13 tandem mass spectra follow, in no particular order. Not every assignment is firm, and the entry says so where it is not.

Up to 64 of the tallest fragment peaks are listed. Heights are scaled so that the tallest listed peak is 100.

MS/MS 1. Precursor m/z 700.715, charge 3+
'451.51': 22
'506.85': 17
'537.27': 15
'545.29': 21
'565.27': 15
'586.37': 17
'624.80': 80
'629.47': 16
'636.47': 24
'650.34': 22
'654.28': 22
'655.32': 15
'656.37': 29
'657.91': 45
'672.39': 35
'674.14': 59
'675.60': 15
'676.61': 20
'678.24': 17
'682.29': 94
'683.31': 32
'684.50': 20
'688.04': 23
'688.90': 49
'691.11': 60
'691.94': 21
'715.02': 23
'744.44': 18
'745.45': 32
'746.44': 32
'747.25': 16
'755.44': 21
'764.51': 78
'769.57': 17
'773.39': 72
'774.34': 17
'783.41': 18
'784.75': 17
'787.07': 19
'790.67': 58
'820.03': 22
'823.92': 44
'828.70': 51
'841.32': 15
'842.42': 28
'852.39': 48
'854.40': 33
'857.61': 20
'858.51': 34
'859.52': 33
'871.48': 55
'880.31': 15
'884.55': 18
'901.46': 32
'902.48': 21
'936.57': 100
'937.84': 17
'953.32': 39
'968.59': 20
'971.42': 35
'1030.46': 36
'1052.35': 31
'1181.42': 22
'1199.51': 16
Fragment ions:
506.85  y9-H2O^2
545.29  y5
565.27  y10^2
624.80  y17^3
650.34  y12^2
654.28  b6-H2O
657.91  y18^3
672.39  b6
715.02  y13^2
755.44  y14-H2O^2 or y7-H2O
764.51  y14^2
769.57  b14-H2O^2
773.39  y7
774.34  y7+i
783.41  b7-H2O
828.70  y15^2
854.40  b8-H2O or b16-H2O^2
901.46  y8
902.48  y8+i
936.57  y17^2
968.59  b18-H2O^2
971.42  b9
1030.46  y9
1199.51  b11
Top hit: EVSEKVEAVVEKVEAVVEK, 0.90

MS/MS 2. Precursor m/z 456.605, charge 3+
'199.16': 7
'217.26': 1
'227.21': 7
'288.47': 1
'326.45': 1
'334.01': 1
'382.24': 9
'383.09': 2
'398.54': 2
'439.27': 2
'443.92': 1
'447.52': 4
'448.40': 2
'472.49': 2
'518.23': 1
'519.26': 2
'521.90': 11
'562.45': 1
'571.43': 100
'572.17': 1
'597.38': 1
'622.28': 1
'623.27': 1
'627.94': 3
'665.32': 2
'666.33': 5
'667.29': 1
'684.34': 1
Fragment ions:
227.21  b2
472.49  y8^2
521.90  y9^2
571.43  y10^2
627.94  y11^2
Top hit: LIVVREPDGTLR, 0.90

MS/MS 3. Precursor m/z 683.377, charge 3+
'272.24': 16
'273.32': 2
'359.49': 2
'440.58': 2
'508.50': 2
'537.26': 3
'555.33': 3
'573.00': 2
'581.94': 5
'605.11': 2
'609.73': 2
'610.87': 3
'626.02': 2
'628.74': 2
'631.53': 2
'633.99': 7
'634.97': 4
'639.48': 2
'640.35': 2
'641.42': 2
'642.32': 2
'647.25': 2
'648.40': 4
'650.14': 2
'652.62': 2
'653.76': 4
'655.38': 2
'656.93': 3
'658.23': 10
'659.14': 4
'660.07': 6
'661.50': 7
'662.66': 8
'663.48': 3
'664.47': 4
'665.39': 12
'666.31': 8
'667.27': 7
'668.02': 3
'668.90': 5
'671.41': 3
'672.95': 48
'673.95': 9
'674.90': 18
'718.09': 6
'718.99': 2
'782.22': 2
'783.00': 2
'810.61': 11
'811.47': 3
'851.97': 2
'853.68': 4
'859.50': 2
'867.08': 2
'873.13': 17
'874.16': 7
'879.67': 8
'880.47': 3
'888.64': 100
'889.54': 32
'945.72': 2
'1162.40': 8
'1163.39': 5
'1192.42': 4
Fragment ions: none
Top hit: not identified

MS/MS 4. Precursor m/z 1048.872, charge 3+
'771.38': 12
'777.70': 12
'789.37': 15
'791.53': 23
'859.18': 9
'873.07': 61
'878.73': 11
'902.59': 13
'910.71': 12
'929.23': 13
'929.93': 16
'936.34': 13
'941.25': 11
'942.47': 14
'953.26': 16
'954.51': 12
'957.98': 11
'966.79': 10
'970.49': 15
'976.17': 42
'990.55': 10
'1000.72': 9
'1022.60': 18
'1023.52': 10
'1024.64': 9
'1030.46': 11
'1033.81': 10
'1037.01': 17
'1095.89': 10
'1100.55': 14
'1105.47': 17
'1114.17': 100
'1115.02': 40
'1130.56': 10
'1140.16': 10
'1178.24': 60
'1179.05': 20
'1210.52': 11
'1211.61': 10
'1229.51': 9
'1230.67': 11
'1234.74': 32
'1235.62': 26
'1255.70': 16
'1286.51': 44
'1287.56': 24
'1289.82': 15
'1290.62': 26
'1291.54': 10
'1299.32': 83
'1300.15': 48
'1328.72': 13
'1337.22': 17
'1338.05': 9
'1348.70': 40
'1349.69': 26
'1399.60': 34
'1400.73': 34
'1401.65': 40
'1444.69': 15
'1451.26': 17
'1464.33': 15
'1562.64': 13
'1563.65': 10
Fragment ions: none
Top hit: no confident match

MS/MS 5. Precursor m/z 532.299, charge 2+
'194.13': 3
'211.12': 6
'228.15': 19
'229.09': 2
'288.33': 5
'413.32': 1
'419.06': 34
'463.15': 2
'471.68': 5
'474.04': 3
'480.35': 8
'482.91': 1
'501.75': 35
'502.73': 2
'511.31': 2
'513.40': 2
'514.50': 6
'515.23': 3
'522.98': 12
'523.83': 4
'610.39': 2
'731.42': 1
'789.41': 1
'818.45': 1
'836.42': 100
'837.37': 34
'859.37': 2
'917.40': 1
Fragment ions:
211.12  b2-NH3
228.15  b2
419.06  y7^2
522.98  precursor-H2O^2
789.41  b7
818.45  y7-H2O
836.42  y7
837.37  y7+i
Top hit: VQPEVHVQK, 0.98

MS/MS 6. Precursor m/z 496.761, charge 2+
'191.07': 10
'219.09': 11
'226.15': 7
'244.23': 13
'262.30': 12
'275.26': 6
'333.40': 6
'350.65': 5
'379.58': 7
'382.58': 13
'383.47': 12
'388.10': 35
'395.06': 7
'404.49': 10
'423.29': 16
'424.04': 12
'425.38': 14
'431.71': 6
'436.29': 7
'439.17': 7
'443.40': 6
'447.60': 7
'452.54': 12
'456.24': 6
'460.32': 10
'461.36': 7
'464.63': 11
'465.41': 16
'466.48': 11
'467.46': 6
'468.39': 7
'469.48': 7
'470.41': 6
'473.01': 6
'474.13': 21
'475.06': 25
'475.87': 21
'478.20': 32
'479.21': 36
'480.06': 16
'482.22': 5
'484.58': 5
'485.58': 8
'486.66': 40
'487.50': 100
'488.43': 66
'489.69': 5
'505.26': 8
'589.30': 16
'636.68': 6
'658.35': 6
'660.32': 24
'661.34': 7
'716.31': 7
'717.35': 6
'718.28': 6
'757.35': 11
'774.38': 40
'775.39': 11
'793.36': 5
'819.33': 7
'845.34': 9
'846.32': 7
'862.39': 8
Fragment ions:
191.07  a2
219.09  b2
275.26  y2
388.10  y7^2
423.29  y8^2
460.32  y4
487.50  precursor-H2O^2
505.26  a5
589.30  y5
660.32  y6
661.34  y6+i
718.28  b7
757.35  y7-NH3
774.38  y7
775.39  y7+i
845.34  y8
Top hit: FANAENAKK, 0.95

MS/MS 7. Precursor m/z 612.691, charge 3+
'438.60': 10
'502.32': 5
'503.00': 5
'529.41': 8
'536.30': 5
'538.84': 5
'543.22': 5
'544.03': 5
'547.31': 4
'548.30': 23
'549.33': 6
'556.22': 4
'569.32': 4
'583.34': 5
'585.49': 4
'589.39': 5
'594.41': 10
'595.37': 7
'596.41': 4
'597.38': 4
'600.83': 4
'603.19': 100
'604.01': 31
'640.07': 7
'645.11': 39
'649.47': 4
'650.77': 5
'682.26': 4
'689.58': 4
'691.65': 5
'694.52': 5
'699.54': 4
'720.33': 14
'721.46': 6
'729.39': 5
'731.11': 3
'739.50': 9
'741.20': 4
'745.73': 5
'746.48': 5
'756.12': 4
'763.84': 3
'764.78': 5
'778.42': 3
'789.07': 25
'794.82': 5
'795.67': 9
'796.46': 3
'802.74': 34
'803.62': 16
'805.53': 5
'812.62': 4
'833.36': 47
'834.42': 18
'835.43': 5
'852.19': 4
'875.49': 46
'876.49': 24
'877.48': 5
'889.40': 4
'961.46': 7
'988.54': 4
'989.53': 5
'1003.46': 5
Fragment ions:
438.60  y7^2
536.30  y4
548.30  b4
549.33  b4+i
594.41  y10^2
645.11  y11^2
720.33  b6
721.46  b6+i
778.42  y6
833.36  b7
834.42  b7+i
875.49  y7
876.49  y7+i
961.46  b8
Top hit: RLYDTAIKPLELLYK, 0.90

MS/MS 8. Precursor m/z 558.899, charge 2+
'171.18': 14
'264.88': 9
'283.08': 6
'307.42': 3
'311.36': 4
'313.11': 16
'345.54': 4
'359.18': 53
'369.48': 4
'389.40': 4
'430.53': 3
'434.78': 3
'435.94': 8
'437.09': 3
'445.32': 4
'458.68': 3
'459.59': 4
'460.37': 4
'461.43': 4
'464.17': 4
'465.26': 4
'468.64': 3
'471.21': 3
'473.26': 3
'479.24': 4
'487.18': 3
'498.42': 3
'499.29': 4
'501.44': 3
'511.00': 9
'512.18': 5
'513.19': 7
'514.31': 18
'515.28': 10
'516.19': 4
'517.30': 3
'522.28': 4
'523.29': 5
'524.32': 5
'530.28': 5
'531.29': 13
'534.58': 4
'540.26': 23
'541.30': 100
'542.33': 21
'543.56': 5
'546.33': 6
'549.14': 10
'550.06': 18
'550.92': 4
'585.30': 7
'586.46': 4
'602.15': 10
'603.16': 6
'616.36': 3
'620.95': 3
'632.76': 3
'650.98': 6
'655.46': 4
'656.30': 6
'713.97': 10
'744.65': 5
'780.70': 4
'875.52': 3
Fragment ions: none
Top hit: unknown

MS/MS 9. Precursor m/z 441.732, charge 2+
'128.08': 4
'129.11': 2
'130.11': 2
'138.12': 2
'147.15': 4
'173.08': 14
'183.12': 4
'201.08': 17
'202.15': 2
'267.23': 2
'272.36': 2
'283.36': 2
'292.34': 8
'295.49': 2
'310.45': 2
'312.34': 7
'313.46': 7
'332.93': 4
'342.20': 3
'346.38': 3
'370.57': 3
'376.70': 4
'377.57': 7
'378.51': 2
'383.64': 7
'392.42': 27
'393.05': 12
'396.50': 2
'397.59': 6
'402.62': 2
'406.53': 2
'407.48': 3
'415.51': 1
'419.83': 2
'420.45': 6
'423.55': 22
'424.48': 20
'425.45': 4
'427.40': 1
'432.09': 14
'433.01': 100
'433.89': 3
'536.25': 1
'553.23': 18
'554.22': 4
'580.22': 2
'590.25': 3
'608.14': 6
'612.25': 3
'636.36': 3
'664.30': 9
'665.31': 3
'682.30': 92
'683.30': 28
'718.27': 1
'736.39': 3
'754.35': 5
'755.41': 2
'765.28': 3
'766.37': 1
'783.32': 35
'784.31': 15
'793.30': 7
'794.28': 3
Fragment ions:
147.15  y1
173.08  a2
183.12  b2-H2O
201.08  b2
392.42  y6^2
433.01  precursor-H2O^2
553.23  y4
554.22  y4+i
590.25  b5-H2O
608.14  b5
664.30  y5-H2O
682.30  y5
683.30  y5+i
718.27  b6-H2O
736.39  b6
765.28  y6-H2O
783.32  y6
784.31  y6+i
Top hit: VTEDYKK, 0.85

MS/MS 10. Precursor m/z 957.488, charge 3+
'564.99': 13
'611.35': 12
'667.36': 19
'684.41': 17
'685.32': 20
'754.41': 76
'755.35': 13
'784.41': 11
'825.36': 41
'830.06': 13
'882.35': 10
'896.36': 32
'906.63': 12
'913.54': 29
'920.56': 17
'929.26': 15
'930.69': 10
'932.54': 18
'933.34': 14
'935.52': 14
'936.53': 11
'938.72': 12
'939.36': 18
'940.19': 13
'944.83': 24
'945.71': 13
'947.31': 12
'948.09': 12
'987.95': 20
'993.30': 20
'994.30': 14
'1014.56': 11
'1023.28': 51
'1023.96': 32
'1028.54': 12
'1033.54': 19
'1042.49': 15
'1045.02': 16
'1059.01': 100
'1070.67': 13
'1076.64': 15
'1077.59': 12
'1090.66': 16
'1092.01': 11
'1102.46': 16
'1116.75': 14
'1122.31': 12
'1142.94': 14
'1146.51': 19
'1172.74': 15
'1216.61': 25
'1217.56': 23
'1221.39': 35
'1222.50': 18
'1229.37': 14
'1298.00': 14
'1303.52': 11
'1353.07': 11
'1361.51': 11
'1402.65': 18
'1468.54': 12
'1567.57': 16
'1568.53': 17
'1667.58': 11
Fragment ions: none
Top hit: unidentified

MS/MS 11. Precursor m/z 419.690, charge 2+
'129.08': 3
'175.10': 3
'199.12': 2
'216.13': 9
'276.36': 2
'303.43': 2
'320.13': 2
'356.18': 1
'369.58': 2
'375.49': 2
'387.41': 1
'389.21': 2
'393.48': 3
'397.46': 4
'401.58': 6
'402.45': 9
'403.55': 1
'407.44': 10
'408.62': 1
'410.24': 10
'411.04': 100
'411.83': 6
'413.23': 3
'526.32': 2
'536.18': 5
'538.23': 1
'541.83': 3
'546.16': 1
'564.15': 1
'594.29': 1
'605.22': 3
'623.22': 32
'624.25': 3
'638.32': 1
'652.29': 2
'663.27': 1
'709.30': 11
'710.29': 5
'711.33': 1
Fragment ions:
175.10  y1
216.13  b2
407.44  y3
408.62  y3+i
411.04  precursor-H2O^2
536.18  y4
605.22  y5-H2O
623.22  y5
624.25  y5+i
Top hit: TNSEMTR, 0.95

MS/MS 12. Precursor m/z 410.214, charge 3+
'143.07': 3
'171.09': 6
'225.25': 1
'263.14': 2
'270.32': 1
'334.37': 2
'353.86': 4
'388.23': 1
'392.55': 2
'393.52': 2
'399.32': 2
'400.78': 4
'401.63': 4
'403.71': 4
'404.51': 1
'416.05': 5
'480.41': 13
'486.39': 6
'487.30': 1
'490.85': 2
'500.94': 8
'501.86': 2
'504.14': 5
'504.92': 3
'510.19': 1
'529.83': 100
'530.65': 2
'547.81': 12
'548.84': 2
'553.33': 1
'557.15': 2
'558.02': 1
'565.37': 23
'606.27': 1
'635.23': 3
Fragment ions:
143.07  a2
171.09  b2
399.32  b4
416.05  y7^2
480.41  y3 or y8^2
529.83  y9^2
565.37  y10^2
Top hit: VAVEPGVPC[+45.9877]RR, 0.90

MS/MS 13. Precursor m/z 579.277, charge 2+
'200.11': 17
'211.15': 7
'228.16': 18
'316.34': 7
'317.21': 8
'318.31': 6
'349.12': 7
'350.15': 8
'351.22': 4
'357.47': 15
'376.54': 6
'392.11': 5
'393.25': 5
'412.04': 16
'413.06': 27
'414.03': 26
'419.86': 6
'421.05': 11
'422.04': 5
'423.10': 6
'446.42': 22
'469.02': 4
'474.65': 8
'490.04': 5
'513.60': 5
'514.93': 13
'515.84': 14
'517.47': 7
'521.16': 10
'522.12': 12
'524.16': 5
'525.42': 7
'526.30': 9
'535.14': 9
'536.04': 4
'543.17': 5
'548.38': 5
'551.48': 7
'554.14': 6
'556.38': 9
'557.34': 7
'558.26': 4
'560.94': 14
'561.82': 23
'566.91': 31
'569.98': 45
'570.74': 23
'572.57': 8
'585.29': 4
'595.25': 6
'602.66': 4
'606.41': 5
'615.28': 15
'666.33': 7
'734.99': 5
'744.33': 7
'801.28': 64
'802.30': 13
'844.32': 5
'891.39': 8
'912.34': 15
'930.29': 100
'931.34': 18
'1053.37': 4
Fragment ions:
200.11  a2 or y2-H2O
211.15  b2-NH3
228.16  b2
522.12  y9^2
526.30  b5-NH3
543.17  b5
569.98  precursor-H2O^2
615.28  y5
744.33  y6
801.28  y7
802.30  y7+i
912.34  y8-H2O or a8
930.29  y8
931.34  y8+i
Top hit: NLEGESFYAK, 0.90

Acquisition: Sample origin: Bemisia tabaci. Proteins were subjected to digestion with trypsin. Analysis was carried out on LTQ Orbitrap Velos. Low-resolution MS/MS; allow 0.5 m/z on fragment masses.